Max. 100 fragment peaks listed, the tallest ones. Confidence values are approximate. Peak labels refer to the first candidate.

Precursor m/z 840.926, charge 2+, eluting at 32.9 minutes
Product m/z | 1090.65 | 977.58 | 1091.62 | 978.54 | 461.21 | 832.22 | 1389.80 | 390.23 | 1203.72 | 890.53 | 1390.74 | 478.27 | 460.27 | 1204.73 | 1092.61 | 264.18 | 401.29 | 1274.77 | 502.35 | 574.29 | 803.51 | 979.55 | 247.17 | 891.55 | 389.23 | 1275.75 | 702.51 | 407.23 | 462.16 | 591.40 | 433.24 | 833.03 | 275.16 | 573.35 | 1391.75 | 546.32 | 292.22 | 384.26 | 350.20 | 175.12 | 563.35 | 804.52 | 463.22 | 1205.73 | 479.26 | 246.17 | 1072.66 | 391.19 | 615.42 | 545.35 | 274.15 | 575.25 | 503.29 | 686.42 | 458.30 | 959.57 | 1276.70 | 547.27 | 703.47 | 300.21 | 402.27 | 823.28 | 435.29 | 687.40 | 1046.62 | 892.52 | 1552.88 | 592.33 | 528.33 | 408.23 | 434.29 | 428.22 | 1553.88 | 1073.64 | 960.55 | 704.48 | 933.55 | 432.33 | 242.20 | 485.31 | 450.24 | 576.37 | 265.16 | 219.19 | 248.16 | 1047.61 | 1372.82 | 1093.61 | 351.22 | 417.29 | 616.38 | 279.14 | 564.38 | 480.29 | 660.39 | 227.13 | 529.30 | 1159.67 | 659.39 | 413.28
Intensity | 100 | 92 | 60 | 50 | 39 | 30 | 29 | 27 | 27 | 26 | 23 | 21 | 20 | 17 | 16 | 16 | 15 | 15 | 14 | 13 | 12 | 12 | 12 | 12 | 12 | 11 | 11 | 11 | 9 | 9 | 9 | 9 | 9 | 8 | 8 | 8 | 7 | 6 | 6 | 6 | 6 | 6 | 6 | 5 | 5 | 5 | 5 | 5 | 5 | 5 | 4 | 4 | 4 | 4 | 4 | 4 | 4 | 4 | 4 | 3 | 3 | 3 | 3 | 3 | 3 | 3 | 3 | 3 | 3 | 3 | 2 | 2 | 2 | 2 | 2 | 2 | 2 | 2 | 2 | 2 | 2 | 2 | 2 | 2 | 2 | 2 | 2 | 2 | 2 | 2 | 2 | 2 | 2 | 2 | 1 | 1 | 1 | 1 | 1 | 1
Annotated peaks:
175.12 → y1+ +R
401.29 → y3+ +PE
502.35 → y4+ +T
615.42 → y5+ +I
702.51 → y6+ +S
803.51 → y7+ +T
890.53 → y8+ +S
977.58 → y9+ +S
1090.65 → y10+ +I
1203.72 → y11+ +I
1274.77 → y12+ +A
1389.80 → y13+ +D
1552.88 → y14+ +Y
292.22 → b2+ +QY
407.23 → b3+ +D
478.27 → b4+ +A
591.40 → b5+ +I
704.48 → b6+ +I
979.55 → b9+ +SST
384.26 → y3-NH3+
959.57 → y9-H2O+
1072.66 → y10-H2O+
274.15 → b2-H2O+
275.16 → b2-NH3+
389.23 → b3-H2O+
390.23 → b3-NH3+
460.27 → b4-H2O+
461.21 → b4-NH3+
573.35 → b5-H2O+
574.29 → b5-NH3+
686.42 → b6-H2O+
264.18 → a2+
563.35 → a5+
832.22 → prec-H2O++
391.19 → b3-NH3+ iso1
408.23 → b3+ iso1
462.16 → b4-NH3+ iso1
479.26 → b4+ iso1
503.29 → y4+ iso1
575.25 → b5-NH3+ iso1
592.33 → b5+ iso1
616.38 → y5+ iso1
703.47 → y6+ iso1
804.52 → y7+ iso1
891.55 → y8+ iso1
978.54 → y9+ iso1
1091.62 → y10+ iso1
1204.73 → y11+ iso1
1275.75 → y12+ iso1
1390.74 → y13+ iso1
1553.88 → y14+ iso1
Proposed sequence: QYDAIISSTSITPER (almost certain, 99%)
Measured neutral mass: 1679.837 Da | Order taken from the database: P13-E14

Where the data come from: Sample details: organism: enrichment culture (Acetobacterium wieringae and Comamonas sp.); material: cells; medium: H2/bicarbonate minimal medium; treatment: isoprene; time: 10 days. Cleaved with trypsin. How were the spectra acquired? On Orbitrap Fusion Lumos, using HCD. Fragments were measured at unit resolution, so match them within 0.5 m/z.